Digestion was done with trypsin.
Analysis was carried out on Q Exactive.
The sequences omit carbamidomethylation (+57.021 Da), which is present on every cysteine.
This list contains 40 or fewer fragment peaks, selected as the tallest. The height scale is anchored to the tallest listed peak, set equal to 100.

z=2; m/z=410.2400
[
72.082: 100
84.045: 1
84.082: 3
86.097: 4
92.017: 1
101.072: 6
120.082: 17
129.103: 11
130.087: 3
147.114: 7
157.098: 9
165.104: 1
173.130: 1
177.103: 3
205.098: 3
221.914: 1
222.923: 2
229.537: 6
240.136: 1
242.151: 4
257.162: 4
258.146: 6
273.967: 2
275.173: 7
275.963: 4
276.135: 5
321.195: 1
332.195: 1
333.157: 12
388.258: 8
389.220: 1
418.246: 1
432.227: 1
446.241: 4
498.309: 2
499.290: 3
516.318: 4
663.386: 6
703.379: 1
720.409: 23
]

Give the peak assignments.
immonium V at 72.08; immonium Q-NH3 at 84.05; immonium K-NH3 at 84.08; immonium L/I at 86.10; immonium Q at 101.07; immonium F at 120.08; a2 at 129.10; y1-NH3 at 130.09; y1 at 147.11; b2 at 157.10; internal-GF-CO at 177.10; internal-GF at 205.10; internal-QI at 242.15; y2-H2O at 257.16; y2-NH3 at 258.15; y2 at 275.17; internal-FQ at 276.14; y5^2 at 332.20; internal-GFQ at 333.16; y3 at 388.26; internal-FQI at 389.22; b4 at 432.23; internal-GFQI at 446.24; y4-H2O at 498.31; y4-NH3 at 499.29; y4 at 516.32; y5 at 663.39; y6-NH3 at 703.38; y6 at 720.41

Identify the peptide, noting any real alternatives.
VGFQIQK [99%]

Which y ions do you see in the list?
y1, y2, y3, y4, y5 and y6.

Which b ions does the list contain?
b2 and b4.